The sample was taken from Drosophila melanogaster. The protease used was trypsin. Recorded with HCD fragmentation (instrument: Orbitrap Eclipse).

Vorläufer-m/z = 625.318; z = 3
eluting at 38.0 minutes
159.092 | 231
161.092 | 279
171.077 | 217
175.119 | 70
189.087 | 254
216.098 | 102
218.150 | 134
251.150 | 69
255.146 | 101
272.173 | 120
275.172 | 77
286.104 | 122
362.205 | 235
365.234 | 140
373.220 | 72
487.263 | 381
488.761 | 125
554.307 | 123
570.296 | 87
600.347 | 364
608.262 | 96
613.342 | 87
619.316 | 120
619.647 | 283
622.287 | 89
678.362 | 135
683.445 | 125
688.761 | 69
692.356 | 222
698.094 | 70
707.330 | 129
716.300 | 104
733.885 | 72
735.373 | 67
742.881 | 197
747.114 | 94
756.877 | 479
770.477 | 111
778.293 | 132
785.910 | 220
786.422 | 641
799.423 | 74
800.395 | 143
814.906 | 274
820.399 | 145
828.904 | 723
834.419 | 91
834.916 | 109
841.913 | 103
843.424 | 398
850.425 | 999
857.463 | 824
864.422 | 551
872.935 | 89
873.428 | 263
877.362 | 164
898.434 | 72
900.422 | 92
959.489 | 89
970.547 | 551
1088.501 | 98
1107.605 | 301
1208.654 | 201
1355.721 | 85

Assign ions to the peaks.
y2 +AK (218.15), y3 +G (275.17), y4 +S (362.21), y6 +ME (622.29), y7 +I (735.37), y8 +Y (898.43), b5 (608.26), b6 +V (707.33), b8 2+ +LR (488.76), b9 2+ +Y (570.30), b11 2+ +IM (692.36), b12 2+ +E (756.88), b13 2+ +S (800.40), b14 2+ +G (828.90), b15 2+ +A (864.42), y14-H2O 2+ (814.91), y15-H2O 2+ (850.43), b8-NH3 (959.49), prec-H2O 3+ (619.32), prec-NH3 3+ (619.65), internal SGA (216.10)

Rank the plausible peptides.
1) RAC(+57.02)YGVLRYIMESGAK (near certain, 99%)

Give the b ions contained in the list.
b5, b6, b8, b9, b11, b12, b13, b14 and b15.

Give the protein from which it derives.
Small ribosomal subunit protein uS3 (RpS3, Q06559), residues 119 to 134 (not unique: other genes encoding it, 1).